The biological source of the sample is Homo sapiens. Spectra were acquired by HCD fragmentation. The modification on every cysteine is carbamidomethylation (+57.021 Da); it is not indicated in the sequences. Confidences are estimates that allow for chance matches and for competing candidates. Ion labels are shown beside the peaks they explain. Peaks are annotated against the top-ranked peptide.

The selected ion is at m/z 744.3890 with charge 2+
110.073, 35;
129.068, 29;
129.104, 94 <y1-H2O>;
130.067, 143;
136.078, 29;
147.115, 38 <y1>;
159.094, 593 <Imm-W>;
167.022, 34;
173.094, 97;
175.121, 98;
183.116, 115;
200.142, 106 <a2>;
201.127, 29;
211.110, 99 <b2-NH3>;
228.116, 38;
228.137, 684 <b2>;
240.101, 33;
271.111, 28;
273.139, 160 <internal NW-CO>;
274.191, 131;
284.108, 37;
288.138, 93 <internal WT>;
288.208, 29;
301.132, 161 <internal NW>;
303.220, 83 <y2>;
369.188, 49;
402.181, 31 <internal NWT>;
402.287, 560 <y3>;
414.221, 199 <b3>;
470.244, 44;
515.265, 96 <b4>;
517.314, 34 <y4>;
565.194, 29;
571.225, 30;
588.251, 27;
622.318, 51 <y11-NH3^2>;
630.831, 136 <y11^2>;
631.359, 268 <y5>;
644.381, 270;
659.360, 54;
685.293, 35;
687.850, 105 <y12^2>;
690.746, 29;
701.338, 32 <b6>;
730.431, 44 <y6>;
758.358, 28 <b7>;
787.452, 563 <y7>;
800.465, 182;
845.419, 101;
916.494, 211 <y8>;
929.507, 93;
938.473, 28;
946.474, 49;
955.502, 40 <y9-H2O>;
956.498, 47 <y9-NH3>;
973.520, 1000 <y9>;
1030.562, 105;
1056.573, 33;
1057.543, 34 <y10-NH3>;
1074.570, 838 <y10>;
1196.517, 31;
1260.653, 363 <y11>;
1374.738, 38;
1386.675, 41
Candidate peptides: {"INWTGEGVNDVRK": 0.99}
Modifications: none | Calculated mass: 1486.7528 Da | Organism: Homo sapiens | Observed mass: 1486.763 Da | Order taken from the database: none